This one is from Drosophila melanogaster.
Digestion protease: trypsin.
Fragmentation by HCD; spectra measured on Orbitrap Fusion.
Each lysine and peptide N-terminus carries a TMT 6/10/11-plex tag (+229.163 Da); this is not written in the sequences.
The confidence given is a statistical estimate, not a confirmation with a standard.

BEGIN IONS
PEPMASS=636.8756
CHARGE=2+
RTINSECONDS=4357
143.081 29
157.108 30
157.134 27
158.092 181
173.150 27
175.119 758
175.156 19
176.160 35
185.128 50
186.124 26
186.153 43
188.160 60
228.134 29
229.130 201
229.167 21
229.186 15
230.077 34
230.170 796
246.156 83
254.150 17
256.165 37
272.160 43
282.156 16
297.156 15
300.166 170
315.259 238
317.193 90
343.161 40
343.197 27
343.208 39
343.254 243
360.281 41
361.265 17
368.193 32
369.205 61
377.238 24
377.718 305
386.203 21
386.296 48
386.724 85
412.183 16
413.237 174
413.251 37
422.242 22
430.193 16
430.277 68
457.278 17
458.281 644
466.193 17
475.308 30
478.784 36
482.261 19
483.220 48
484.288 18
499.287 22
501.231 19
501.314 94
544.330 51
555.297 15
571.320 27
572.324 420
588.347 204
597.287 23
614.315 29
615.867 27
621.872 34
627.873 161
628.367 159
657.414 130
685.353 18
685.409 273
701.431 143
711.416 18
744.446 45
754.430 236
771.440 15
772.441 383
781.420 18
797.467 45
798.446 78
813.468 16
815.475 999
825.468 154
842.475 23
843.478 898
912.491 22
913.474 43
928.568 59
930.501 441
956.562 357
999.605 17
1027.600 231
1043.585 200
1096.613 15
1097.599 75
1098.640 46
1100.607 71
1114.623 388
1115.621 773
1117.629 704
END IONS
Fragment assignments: 143.081 is int. AA | 157.108 is y1-H2O | 157.134 is int. AL-CO | 158.092 is y1-NH3 | 175.119 is y1 | 185.128 is int. AL | 228.134 is int. NL | 229.130 is y2-NH3 | 230.077 is int. DN | 230.170 is cleaved tag | 246.156 is y2 | 254.150 is int. LSA-H2O | 256.165 is int. ALA | 272.160 is int. LSA | 300.166 is y3-NH3 | 315.259 is a1 | 317.193 is y3 | 343.161 is int. DNL | 343.197 is int. SALA | 343.254 is b1 | 386.203 is int. NLSA | 413.251 is y4-NH3 | 430.193 is int. DNLS | 430.277 is y4 | 458.281 is b2 | 484.288 is y5-NH3 | 501.314 is y5 | 544.330 is a3 | 555.297 is b3-NH3 | 571.320 is y6-NH3 | 572.324 is b3 | 588.347 is y6 | 627.873 is precursor-H2O²⁺ | 628.367 is precursor-NH3²⁺ | 657.414 is a4 | 685.409 is b4 | 701.431 is y7 | 744.446 is a5 | 754.430 is b5-H2O | 772.441 is b5 | 797.467 is y8-H2O | 798.446 is y8-NH3 | 815.475 is y8 | 825.468 is b6-H2O | 843.478 is b6 | 912.491 is y9-H2O | 913.474 is y9-NH3 | 928.568 is a7 | 930.501 is y9 | 956.562 is b7 | 999.605 is a8 | 1027.600 is b8 | 1098.640 is b9
Sequence: LDNLSALAAR
Match probability: 99%
Runners-up: nothing close
Formula: C52[13C]4H98N15[15N]O17